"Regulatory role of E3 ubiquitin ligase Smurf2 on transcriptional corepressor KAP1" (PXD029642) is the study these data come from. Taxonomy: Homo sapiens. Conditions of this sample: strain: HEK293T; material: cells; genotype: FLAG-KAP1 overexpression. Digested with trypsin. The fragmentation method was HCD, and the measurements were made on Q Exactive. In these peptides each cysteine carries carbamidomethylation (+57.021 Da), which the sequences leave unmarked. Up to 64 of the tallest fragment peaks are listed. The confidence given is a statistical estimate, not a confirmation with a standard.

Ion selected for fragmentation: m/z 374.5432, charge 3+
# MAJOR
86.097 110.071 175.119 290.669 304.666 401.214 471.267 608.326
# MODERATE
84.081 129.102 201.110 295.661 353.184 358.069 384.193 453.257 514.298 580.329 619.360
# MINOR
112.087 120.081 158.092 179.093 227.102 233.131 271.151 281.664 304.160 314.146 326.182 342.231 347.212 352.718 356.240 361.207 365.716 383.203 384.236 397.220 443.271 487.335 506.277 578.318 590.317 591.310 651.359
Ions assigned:
ion	m/z
y1+	175.12
y2+	304.16
y3+	401.21
y3++	201.11
y4+	514.30
y5+	651.36
y5++	326.18
b2+	271.15
b3+	384.24
b4+	471.27
b5+	608.33
b5++	304.67
b6++	361.21
y1-NH3+	158.09
y3-H2O+	383.20
b4-H2O+	453.26
b5-H2O+	590.32
b5-H2O++	295.66
a3+	356.24
a4+	443.27
a5+	580.33
int PE	227.10
immonium L/I	86.10
immonium H	110.07
immonium R-NH3	112.09
Call: RNISHIPER
Confidence in the match: 99%
PTMs: none
Formula: C47H80N18O14
Calculated mass: 1120.6101 Da
Mass error: -2.1 ppm
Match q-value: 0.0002
Source protein: Zinc finger protein 627 (ZNF627, Q7L945)
Protein positions: 61-69
Neutral mass: 1120.608 Da
Order not fixed by the main ion series: R1-N2